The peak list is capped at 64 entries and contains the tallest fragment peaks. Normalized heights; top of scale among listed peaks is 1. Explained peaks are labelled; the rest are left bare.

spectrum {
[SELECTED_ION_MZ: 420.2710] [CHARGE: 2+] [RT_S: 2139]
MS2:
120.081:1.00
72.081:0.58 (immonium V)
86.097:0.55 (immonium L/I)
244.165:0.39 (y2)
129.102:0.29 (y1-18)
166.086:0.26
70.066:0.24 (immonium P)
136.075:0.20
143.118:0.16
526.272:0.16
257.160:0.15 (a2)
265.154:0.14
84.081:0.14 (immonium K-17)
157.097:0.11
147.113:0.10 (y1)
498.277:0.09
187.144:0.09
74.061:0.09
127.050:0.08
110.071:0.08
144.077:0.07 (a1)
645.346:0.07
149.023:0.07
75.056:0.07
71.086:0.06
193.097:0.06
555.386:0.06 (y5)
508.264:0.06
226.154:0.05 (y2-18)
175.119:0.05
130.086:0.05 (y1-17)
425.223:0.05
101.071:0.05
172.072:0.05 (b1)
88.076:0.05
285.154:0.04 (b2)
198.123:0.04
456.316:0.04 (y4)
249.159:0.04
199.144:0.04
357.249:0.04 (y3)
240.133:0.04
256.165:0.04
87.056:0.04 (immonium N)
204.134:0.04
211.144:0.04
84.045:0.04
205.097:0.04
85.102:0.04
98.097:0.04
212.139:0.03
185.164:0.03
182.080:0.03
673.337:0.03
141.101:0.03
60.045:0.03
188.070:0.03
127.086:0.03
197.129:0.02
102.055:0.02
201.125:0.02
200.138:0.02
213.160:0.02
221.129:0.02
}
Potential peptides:
* (cam)-NLVVIPK, probability 75%
* something unlisted, probability 25%
Measured neutral mass: 838.527 Da

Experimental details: Sample details: material: lung. Protease for the digest: trypsin. The method of fragmentation was HCD.